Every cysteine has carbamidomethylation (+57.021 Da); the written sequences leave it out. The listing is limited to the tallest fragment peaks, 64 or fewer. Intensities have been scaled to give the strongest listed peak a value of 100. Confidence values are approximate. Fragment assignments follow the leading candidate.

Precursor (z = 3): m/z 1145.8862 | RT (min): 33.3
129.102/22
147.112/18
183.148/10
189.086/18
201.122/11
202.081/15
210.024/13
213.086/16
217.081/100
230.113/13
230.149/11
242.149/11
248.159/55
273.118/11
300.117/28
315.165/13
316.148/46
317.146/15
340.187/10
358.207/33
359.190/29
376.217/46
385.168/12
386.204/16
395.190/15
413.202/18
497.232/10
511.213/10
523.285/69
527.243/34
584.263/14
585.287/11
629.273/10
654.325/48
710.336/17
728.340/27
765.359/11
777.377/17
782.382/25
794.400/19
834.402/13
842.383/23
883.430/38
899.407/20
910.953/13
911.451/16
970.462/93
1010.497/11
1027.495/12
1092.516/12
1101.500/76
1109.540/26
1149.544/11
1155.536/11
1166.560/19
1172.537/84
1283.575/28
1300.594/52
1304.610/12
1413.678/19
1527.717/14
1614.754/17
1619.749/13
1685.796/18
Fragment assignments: 147.112 y1+, 248.159 y2+, 376.217 y3+, 523.285 y4+, 654.325 y5+, 782.382 y6+, 883.430 y7+, 970.462 y8+, 1101.500 y9+, 1172.537 y10+, 1300.594 y11+, 1413.678 y12+, 1527.717 y13+, 1614.754 y14+, 1685.796 y15+, 217.081 b2+, 316.148 b3+, 413.202 b4+, 728.340 b7+, 842.383 b8+, 899.407 b9+, 1109.540 b11+, 1166.560 b12+, 129.102 y1-H2O+, 230.149 y2-H2O+, 358.207 y3-H2O+, 359.190 y3-NH3+, 765.359 y6-NH3+, 1283.575 y11-NH3+, 1155.536 y22-NH3++, 395.190 b4-H2O+, 710.336 b7-H2O+, 1092.516 b11-NH3+, 1149.544 b12-NH3+, 1619.749 b17-H2O+, 189.086 a2+, 201.122 internal SL, 202.081 internal SN, 213.086 internal PD, 230.113 internal TQ, 242.149 internal LQ, 273.118 internal ASN, 300.117 internal PDS, 315.165 internal SLN, 317.146 internal STQ, 385.168 internal PSEA, 386.204 internal IASN, 527.243 internal PDSLN, 584.263 internal PDSLNG, 585.287 internal PSEASI
Matches: {"SEVPDSLNGPLGPSEASIASNLQAMSTQMFQTK": 0.99}
Modified residues: none; Formula: C145H235N39O53S2; Error: +1.0 ppm; Matched intensity: 89%; Taxon: Mus musculus

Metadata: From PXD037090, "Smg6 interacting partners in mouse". This one is from Mus musculus. Sample details: material: testis lysate; treatment: immunoprecipitation with anti-SMG7. For digestion, trypsin was used. Instrument: LTQ Orbitrap Elite (fragmentation by HCD).